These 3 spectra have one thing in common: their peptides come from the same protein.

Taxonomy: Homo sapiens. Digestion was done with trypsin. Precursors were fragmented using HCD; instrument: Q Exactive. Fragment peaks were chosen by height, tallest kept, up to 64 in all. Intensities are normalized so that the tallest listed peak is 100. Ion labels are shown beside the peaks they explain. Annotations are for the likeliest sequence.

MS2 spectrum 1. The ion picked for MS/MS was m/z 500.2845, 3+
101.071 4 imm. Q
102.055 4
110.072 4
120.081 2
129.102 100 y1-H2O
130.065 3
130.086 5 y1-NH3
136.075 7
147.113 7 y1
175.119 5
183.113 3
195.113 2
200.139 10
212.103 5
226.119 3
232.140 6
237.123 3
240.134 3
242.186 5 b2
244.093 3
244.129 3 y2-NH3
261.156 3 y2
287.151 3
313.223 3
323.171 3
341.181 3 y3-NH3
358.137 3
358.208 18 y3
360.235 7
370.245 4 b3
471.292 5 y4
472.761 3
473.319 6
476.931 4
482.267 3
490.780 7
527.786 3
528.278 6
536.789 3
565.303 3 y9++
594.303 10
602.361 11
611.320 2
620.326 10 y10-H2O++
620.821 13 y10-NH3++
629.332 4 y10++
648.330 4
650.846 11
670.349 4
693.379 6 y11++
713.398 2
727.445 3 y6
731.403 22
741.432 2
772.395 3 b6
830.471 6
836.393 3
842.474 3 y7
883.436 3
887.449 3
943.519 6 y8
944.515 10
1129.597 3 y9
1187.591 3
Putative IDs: {"LKQWTDKQLPNK": "very strong"}

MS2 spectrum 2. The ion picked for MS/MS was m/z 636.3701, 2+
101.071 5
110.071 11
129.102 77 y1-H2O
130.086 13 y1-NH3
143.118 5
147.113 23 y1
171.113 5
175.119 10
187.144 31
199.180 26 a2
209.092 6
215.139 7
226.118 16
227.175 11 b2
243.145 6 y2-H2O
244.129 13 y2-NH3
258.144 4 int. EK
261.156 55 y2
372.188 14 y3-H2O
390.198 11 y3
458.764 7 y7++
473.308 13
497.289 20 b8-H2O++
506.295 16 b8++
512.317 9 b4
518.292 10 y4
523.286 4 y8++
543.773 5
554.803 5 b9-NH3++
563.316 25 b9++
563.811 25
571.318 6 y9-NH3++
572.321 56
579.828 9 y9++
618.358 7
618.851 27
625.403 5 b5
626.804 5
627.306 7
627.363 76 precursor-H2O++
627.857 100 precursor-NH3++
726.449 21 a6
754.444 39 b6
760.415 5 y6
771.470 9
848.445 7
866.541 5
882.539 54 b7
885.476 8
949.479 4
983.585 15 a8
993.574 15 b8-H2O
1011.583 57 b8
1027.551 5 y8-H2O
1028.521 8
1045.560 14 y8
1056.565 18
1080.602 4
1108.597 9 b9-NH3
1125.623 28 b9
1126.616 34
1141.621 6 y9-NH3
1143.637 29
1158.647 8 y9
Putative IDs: {"ILERLEKENK": "very strong"}

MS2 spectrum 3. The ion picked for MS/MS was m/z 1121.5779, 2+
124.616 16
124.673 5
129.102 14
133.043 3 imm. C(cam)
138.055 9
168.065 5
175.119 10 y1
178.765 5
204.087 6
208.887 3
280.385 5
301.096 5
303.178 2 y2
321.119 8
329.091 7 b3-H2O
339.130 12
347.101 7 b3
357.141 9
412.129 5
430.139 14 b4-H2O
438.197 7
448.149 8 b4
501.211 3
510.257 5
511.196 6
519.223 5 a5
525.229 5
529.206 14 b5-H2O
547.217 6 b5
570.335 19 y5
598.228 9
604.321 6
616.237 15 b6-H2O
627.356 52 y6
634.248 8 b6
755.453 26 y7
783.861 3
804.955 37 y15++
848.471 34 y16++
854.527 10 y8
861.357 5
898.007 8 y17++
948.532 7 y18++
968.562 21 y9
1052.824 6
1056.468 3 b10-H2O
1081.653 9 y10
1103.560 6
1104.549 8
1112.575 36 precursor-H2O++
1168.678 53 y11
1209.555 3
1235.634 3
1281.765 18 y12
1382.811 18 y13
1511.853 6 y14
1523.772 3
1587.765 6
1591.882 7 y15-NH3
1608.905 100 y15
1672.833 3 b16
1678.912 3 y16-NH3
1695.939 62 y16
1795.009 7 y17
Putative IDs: {"EGC(+57.02)TVSPETISLNVKGPGLQR": "very strong"}

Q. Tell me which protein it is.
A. Dynamin-like GTPase OPA1, mitochondrial (OPA1, O60313).

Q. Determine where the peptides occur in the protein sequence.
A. ILERLEKENK (232-241), EGCTVSPETISLNVKGPGLQR (373-393), LKQWTDKQLPNK (657-668).

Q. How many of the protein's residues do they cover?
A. Sequence coverage is 4% (43 of 960 residues).